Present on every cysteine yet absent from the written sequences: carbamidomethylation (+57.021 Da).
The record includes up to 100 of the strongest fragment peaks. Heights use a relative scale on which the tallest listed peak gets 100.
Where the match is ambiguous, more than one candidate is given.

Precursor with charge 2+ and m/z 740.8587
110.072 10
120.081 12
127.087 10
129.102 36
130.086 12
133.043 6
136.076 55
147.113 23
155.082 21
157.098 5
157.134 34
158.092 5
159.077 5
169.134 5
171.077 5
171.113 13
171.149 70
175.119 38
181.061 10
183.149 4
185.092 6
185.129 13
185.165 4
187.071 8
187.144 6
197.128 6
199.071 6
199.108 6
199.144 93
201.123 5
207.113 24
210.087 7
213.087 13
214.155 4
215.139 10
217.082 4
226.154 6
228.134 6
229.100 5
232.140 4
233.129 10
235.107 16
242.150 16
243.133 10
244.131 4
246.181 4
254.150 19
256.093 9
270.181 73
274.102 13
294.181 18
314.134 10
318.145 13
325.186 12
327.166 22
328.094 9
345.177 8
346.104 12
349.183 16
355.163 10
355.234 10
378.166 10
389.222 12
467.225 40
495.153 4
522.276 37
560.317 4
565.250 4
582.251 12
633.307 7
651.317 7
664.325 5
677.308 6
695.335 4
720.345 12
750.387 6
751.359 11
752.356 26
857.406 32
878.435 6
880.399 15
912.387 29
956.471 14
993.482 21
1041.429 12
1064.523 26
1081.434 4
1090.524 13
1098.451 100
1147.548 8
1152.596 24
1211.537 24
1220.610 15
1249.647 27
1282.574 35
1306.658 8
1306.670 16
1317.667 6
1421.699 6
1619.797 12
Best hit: VVAIGECGLDYER
Assignment confidence: 99%
Modifications: only the fixed ones
Formula: C63H101N17O22S
Intensity explained: 40%
Bonds covered: 10 of 12
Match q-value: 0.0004
Interpreted peaks:
imm. C(cam) 133.043
imm. Y 136.076
y(1)-NH3 158.092
a(2) 171.149
y(1) 175.119
b(2) 199.144
internal-AIG 242.150
b(3) 270.181
y(3) 467.225
y(4) 582.251
y(5) 695.335
y(6) 752.356
y(7) 912.387
y(8) 1041.429
y(9)-NH3 1081.434
y(9) 1098.451
y(10) 1211.537
y(11) 1282.574

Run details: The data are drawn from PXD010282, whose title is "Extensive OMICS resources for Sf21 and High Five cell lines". The study covers Spodoptera frugiperda and Trichoplusia ni. Sample conditions: strain: Sf21; material: cells; extract: tryptic peptides, high pH reversed-phase prefractionated; method: MaxQuant Andromeda peak list, HCD FTMS. Proteins were subjected to digestion with trypsin. The peak lists were processed by MaxQuant, which moves fragments of known charge to their 1+ m/z.